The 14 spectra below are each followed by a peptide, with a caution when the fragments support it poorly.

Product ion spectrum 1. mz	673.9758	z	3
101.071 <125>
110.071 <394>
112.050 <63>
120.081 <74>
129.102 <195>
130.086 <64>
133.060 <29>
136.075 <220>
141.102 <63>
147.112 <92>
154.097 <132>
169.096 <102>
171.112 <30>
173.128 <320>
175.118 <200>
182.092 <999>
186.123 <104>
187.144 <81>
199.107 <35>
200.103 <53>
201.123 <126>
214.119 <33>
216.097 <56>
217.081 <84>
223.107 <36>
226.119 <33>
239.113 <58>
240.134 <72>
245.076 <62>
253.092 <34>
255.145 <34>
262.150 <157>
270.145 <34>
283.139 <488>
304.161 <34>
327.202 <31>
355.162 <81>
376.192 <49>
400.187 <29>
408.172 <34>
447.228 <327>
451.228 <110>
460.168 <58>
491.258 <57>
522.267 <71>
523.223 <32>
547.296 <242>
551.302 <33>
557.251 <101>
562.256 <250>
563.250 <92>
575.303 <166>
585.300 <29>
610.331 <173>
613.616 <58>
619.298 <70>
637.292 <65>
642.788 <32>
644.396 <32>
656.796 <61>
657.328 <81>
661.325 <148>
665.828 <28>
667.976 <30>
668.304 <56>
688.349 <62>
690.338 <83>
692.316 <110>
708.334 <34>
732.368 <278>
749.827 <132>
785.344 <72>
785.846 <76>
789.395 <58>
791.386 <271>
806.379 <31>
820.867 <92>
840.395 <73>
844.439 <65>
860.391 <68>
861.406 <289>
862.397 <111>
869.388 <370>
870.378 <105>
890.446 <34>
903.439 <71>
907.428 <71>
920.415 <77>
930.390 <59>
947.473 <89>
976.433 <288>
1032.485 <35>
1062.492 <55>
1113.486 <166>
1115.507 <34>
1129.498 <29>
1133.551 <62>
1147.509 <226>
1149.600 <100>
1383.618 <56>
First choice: not identified
Measured neutral mass: 2018.906 Da

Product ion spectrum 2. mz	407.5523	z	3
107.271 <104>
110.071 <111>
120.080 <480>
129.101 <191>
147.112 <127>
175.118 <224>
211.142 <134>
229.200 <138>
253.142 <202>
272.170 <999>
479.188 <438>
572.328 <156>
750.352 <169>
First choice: LPFIPHEDPR [0.90]
Elemental formula: C57H85N15O15 | Precursor mass error: +0.1 ppm | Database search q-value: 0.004 | Measured neutral mass: 1219.635 Da
What each peak is:
110.071 imm H
120.080 imm F
175.118 y1
211.142 b2
272.170 y2
479.188 int. PHED
750.352 y6

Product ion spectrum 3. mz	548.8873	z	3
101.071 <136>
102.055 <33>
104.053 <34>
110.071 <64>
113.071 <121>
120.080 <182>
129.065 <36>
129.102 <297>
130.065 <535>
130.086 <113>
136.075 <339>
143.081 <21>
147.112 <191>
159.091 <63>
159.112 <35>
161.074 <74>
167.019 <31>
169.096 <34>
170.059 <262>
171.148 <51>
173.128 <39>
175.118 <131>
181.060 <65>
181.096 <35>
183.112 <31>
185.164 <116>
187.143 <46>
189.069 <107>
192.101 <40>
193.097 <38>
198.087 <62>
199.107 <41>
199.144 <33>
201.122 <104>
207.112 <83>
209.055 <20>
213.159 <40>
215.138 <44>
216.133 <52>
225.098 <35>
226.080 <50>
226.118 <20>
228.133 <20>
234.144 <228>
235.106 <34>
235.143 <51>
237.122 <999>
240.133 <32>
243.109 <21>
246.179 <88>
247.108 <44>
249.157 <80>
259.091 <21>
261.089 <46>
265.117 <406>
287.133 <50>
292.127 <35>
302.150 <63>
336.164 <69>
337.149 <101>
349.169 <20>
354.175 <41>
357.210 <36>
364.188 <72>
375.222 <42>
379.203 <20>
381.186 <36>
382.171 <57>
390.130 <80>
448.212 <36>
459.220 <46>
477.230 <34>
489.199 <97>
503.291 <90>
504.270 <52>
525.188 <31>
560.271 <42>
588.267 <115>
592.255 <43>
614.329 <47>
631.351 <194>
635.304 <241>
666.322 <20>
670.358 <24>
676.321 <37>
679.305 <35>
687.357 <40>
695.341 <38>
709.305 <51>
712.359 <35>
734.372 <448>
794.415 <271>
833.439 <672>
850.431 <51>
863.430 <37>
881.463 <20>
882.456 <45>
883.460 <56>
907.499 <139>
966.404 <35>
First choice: none found
Measured neutral mass: 1643.640 Da

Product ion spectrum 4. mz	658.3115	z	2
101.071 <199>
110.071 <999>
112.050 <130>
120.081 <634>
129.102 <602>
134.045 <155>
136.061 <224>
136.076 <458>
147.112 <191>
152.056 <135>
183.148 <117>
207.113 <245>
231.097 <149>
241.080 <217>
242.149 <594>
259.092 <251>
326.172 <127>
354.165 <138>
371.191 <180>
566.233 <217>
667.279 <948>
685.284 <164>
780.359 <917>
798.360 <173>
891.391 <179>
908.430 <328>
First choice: no confident match
Measured neutral mass: 1314.608 Da

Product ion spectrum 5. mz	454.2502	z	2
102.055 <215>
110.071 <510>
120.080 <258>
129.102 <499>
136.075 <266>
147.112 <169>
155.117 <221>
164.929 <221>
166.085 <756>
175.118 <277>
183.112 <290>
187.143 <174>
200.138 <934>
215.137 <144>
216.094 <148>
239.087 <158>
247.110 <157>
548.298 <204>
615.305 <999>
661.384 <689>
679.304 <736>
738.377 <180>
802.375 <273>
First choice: unidentified
Measured neutral mass: 906.486 Da

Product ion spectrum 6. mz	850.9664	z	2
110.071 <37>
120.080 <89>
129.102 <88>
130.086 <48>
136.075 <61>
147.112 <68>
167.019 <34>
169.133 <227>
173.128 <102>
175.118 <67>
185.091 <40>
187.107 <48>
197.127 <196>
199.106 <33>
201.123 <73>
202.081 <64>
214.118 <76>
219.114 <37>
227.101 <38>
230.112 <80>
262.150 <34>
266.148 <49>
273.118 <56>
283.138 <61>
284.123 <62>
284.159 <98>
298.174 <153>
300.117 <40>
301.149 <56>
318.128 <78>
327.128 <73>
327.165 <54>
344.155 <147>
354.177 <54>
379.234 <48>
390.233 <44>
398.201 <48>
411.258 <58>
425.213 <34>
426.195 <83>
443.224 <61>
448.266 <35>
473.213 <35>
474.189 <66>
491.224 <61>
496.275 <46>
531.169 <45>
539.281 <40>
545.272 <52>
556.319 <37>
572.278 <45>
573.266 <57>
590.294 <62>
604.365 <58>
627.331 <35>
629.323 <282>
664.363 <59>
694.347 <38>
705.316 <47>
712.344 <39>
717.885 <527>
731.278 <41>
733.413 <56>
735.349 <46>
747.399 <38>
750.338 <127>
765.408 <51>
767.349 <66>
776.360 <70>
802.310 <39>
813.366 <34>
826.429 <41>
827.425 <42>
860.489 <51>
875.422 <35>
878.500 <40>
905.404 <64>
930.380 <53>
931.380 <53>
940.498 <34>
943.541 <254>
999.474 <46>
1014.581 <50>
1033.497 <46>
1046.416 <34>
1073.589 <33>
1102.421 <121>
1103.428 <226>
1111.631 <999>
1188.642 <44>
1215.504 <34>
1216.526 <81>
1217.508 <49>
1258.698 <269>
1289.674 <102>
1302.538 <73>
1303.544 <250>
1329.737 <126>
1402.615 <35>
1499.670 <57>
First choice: unidentified
Measured neutral mass: 1699.918 Da

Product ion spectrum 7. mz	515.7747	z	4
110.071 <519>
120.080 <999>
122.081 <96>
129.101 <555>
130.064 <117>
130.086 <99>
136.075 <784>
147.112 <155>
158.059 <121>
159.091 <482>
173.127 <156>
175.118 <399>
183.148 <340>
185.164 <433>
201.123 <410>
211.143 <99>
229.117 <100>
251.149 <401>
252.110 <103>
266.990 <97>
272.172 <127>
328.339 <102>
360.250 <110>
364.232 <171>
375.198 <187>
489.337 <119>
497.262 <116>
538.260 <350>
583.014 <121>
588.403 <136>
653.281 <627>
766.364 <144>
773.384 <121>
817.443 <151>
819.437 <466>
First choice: LHIAEGKPYATILDYAER [0.90]
Elemental formula: C94H146N24O28 | Precursor mass error: -2.0 ppm | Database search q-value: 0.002 | Measured neutral mass: 2059.070 Da
What each peak is:
110.071 imm H
136.075 imm Y
175.118 y1
251.149 b2
364.232 b3
375.198 y3
538.260 y4
653.281 y5
766.364 y6

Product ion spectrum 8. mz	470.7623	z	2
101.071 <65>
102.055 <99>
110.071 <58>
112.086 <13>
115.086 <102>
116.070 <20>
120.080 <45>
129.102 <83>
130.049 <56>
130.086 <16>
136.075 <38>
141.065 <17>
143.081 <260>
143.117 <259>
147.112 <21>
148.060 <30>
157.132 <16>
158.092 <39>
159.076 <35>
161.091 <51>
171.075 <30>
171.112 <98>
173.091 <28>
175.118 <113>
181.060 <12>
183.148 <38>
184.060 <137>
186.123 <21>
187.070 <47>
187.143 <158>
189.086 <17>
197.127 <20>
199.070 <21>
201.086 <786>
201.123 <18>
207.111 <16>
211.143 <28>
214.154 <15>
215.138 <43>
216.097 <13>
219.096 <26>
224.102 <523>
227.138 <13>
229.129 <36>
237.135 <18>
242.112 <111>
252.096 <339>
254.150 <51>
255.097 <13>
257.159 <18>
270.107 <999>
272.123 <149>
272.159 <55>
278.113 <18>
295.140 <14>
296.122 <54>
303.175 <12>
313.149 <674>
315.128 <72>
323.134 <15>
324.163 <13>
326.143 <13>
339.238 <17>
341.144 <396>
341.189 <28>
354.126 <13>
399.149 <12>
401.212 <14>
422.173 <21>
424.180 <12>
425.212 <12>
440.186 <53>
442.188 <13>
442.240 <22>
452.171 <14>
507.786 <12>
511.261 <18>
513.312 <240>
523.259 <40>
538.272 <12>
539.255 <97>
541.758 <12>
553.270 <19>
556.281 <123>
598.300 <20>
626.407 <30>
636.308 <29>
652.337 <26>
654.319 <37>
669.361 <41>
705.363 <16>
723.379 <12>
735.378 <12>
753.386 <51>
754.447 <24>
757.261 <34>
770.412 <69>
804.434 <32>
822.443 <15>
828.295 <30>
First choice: GEQIPIGAR [0.40]; or none of these [0.60]
Measured neutral mass: 939.510 Da
What each peak is:
101.071 imm Q
102.055 imm E
112.086 imm R-NH3
158.092 y1-NH3
159.076 a2
175.118 y1
187.070 b2
229.129 y2-NH3
257.159 y5++
303.175 y3
315.128 b3
513.312 y5
754.447 y7

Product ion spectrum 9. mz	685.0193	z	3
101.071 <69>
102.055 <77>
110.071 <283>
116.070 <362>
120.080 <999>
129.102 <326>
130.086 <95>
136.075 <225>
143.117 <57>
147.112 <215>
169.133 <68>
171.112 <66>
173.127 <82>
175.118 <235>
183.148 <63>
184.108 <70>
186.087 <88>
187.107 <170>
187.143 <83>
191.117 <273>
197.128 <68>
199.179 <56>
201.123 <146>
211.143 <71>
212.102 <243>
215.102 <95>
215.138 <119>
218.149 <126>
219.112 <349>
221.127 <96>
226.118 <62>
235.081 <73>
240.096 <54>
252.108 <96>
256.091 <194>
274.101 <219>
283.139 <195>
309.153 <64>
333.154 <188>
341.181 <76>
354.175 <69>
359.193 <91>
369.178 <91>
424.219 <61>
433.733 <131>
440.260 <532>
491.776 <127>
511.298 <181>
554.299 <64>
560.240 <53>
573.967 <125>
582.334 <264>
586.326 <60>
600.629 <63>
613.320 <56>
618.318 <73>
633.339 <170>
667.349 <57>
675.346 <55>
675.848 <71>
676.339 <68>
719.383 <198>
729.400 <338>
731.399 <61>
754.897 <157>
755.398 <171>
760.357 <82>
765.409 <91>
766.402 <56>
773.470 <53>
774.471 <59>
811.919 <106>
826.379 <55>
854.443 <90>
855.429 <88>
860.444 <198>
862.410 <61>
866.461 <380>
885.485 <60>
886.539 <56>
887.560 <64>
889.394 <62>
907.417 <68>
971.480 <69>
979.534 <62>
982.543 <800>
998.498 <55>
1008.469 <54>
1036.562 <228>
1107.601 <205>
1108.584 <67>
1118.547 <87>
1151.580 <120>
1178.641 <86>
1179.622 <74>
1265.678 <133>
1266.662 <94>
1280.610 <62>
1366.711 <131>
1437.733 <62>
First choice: unassigned
Measured neutral mass: 2052.036 Da

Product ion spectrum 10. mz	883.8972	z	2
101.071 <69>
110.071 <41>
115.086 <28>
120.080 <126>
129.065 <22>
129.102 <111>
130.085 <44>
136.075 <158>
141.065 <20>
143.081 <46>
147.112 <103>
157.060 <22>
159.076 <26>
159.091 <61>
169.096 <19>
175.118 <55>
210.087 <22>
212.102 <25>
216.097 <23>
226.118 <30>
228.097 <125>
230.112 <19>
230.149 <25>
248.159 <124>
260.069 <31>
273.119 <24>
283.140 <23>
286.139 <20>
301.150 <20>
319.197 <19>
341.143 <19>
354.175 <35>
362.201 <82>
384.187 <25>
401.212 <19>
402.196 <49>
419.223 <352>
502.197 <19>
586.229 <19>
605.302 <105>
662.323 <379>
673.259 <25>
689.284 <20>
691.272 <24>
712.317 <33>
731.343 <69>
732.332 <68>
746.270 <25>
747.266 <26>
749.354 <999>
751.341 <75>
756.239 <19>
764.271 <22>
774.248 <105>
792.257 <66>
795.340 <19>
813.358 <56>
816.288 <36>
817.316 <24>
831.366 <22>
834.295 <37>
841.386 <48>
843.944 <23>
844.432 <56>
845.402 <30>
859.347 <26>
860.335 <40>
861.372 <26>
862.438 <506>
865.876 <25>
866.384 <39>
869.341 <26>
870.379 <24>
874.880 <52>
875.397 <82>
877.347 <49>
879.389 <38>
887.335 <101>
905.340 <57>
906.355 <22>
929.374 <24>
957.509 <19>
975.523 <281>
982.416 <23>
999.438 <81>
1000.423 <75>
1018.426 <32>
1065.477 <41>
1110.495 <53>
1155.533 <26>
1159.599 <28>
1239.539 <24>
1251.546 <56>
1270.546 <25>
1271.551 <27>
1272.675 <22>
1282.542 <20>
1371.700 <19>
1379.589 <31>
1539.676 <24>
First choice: no reliable match
Measured neutral mass: 1765.780 Da

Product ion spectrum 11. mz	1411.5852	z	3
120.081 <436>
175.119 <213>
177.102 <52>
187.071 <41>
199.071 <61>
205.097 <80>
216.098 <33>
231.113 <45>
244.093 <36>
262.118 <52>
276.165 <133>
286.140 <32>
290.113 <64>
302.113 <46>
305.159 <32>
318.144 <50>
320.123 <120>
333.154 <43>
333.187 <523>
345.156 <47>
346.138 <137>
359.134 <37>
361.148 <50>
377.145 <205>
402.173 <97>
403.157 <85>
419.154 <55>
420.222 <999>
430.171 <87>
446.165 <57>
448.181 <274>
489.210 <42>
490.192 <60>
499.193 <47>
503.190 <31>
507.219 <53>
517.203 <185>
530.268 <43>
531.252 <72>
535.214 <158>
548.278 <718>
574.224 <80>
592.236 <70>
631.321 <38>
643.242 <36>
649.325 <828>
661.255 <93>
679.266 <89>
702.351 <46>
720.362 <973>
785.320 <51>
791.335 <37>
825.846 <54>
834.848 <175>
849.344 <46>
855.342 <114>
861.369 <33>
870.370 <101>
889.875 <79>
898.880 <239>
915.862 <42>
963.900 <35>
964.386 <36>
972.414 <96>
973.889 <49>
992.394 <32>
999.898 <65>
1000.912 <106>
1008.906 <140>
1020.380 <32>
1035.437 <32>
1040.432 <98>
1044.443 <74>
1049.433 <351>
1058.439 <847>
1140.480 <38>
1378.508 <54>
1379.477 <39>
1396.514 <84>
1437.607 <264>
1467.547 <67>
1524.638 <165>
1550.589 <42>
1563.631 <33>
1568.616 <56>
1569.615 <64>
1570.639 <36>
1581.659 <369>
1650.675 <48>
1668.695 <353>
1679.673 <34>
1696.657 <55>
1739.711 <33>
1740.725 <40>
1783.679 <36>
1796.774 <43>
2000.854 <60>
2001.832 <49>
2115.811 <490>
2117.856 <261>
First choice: no reliable match
Measured neutral mass: 4231.734 Da

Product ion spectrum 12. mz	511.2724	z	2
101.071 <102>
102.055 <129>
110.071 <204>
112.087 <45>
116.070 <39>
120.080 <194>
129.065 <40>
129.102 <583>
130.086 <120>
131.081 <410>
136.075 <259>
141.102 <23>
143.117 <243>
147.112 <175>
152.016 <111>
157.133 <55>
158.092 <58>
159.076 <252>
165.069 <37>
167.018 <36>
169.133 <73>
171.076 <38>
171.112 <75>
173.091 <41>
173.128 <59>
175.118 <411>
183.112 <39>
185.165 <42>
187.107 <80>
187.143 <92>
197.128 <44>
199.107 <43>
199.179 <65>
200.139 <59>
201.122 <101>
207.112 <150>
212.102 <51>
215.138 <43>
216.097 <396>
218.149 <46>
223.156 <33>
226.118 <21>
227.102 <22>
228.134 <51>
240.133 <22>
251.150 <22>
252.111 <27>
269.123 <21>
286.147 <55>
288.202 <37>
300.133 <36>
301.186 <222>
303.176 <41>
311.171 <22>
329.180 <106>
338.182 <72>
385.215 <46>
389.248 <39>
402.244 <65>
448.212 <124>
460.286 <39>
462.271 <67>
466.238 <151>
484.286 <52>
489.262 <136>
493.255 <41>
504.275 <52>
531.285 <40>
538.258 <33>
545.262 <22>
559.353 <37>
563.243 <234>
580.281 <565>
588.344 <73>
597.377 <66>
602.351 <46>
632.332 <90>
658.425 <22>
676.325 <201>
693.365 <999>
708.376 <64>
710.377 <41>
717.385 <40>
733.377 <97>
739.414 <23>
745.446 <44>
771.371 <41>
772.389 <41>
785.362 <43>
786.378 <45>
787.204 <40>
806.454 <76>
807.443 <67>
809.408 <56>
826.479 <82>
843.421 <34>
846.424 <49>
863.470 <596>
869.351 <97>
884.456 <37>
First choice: unassigned
Measured neutral mass: 1020.530 Da

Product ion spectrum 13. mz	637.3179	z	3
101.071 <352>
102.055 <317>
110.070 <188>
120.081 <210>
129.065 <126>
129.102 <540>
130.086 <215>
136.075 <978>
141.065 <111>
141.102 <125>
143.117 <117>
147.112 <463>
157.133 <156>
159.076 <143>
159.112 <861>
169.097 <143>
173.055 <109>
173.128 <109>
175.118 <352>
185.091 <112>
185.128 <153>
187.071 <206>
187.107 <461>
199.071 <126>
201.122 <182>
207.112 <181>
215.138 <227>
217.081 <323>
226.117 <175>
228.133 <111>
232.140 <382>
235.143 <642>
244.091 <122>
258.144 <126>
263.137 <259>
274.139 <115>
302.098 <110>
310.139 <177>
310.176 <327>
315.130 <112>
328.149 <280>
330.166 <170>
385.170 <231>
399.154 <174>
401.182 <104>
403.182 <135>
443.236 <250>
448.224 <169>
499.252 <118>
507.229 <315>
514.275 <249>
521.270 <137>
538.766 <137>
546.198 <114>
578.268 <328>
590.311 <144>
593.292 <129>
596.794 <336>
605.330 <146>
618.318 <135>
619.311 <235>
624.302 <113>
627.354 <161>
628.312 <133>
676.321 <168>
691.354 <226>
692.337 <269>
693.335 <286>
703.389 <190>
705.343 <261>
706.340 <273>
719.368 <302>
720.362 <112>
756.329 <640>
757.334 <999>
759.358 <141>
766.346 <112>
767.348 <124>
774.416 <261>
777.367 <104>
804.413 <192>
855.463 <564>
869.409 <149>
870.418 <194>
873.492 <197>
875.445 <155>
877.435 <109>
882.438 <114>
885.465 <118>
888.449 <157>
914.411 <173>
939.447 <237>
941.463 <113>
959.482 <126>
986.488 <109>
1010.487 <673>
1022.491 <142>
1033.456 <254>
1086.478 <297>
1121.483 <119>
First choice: none found
Measured neutral mass: 1908.932 Da

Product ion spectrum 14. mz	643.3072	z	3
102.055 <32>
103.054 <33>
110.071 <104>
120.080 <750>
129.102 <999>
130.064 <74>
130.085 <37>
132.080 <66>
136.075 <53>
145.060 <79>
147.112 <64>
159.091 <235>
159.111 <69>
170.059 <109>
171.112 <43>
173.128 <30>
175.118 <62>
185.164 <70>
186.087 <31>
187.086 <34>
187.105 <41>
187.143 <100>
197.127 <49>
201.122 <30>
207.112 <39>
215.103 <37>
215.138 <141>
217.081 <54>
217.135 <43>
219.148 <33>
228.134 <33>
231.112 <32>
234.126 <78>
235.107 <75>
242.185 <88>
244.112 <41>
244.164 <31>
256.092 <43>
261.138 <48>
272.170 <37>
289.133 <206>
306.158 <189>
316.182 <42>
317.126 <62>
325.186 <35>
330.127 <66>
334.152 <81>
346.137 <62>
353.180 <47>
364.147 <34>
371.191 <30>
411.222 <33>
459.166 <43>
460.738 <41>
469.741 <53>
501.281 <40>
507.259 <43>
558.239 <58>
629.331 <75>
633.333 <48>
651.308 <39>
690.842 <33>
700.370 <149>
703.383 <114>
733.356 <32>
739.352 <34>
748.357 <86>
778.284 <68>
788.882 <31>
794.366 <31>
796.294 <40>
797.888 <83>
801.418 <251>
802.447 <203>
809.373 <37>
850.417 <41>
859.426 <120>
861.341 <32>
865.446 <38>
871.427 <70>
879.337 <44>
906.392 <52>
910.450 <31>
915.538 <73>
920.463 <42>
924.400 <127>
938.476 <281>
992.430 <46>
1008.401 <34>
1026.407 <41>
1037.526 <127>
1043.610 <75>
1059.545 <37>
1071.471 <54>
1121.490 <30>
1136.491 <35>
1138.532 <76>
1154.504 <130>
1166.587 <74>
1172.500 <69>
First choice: no reliable match
Measured neutral mass: 1926.900 Da

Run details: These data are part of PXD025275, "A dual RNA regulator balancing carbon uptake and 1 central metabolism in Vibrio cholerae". Material from Vibrio cholerae O1 biovar El Tor str. N16961 was analysed. Proteolysis: trypsin. Instrument: Q Exactive Plus (fragmentation by HCD).